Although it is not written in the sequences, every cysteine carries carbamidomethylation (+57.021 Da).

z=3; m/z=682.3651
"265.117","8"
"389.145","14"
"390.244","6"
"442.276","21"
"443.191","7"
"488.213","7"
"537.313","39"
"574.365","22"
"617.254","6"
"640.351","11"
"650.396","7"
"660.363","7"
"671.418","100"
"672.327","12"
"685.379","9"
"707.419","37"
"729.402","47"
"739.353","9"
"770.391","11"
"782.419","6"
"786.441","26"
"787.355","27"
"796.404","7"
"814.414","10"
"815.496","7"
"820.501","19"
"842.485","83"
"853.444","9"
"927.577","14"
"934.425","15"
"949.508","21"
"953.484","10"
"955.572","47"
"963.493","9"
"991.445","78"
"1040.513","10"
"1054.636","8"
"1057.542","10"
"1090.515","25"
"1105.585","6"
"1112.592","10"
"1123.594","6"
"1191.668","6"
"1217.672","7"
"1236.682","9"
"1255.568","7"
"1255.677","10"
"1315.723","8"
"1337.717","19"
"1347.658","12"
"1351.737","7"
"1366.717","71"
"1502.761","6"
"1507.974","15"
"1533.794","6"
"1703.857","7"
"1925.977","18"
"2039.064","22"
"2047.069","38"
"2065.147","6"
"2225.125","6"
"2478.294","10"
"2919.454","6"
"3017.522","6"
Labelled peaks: 842.485 b_8; 991.445 y_9; 955.572 b_9; 729.402 b_7; 787.355 y_7; 1090.515 y_10; 442.276 y_4; 934.425 y_8; 927.577 a_9; 672.327 y_6; 640.351 b_6-H2O; 814.414 y_16-NH3(2+); 1054.636 b_10
Potential peptides:
- RPFGISALIVGFDDDGIPR [90%]
Elemental formula: C93H145N25O27 | Share of listed intensity explained: 35% | Protein match: Proteasome subunit alpha type-8 (Psma8, Q9CWH6) | Protein positions: 127-145 | Protein's organism: Mus musculus | Order taken from the database: R1-A7, G16-R19

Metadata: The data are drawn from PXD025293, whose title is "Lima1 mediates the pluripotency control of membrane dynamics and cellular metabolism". The material is from Mus musculus. Recorded for this sample: treatment: proximity-dependent biotinylation of Lima1 interactors; extract: anti-biotin antibody enrichment of biotinylated peptides. Proteins were cut into peptides with trypsin. Note that the instrument was timsTOF Pro. The peak lists were processed by MaxQuant, which moves fragments of known charge to their 1+ m/z.